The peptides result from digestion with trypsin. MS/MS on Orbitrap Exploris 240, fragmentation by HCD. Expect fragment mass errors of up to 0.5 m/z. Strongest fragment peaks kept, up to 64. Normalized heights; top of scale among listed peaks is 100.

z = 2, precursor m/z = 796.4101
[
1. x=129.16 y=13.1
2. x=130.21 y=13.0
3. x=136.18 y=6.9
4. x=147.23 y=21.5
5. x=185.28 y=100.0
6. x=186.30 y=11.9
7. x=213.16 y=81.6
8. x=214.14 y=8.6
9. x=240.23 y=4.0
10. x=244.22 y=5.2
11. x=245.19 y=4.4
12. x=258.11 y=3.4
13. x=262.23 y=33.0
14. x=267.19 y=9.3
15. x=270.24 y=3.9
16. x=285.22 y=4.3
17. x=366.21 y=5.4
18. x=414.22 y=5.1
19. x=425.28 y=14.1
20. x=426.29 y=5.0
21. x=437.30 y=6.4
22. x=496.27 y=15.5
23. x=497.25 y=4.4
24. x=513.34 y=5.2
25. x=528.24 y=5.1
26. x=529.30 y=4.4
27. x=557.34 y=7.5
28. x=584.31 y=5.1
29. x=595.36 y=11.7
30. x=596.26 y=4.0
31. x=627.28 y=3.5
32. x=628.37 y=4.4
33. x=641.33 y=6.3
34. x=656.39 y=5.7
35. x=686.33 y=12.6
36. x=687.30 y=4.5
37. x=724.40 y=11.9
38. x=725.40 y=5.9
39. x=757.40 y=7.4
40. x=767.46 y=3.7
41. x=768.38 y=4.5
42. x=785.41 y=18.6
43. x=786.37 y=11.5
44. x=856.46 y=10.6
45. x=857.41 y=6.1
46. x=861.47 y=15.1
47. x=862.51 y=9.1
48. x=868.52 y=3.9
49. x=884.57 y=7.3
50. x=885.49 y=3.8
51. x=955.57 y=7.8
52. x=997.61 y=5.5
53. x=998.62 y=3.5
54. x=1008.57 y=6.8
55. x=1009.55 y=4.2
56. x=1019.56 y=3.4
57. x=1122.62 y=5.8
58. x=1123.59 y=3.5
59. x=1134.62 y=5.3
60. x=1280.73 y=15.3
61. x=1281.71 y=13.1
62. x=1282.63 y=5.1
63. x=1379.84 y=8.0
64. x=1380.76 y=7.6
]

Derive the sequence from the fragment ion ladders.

The precursor's neutral mass is 1590.806 Da, given m/z 796.4101 and charge 2+.

y fragments, read from the C-terminus, starting with one water and one proton (19.018):
y1 147.23: +128.21 = K/Q
y2 262.23: +115.00 = D
y3 425.28: +163.05 = Y
y4 496.27: +70.99 = A
y5 595.36: +99.09 = V
y6 724.40: +129.04 = E
y7 861.47: +137.07 = H
y8 1008.57: +147.10 = F
y9 1122.62: +114.05 = N
y11 1280.73: +158.11 = possibly A + S, or G + T (order not shown)
y12 1379.84: +99.11 = V
Mass difference, last y ion to MH+: 211.97 = possibly D + P, or L/I + V (order not shown)

From the N-terminus, the b series, with one proton (1.007) as its origin:
b2 213.16: +212.15 = possibly D + P, or L/I + V (order not shown)
b? 584.31: +371.15 = a gap of unknown composition
b? 868.52: +284.21 = possibly F + H, or H + M(+15.99), or K/Q + R (order not shown)
b? 997.61: +129.09 = E

Partial sequence: <212.15>V<158.11>NFHEVAYD(K/Q).

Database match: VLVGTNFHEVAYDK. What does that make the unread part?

VL weighs 212.152, for the gap of 212.15.
GT weighs 158.069, for the gap of 158.11.
Calculated mass 1590.804 Da; observed 1590.806 Da.

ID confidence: confident, 99%
Explained peaks:
  185.28 a2
  213.16 b2
  262.23 y2
  147.23 y1
  496.27 y4
  1280.73 y11
  861.47 y7
  425.28 y3
  1281.71 y11 isotope
  129.16 y1-18
  724.40 y6
  595.36 y5
  862.51 y7 isotope
  1379.84 y12
  1380.76 y12 isotope
  136.18 immonium Y
  1008.57 y8
  725.40 y6 isotope
  1122.62 y9
  997.61 b9
  244.22 y2-18
  584.31 b6
  426.29 y3 isotope
  497.25 y4 isotope
  1009.55 y8 isotope
  596.26 y5 isotope
  868.52 b8
  998.62 b9 isotope
  1123.59 y9 isotope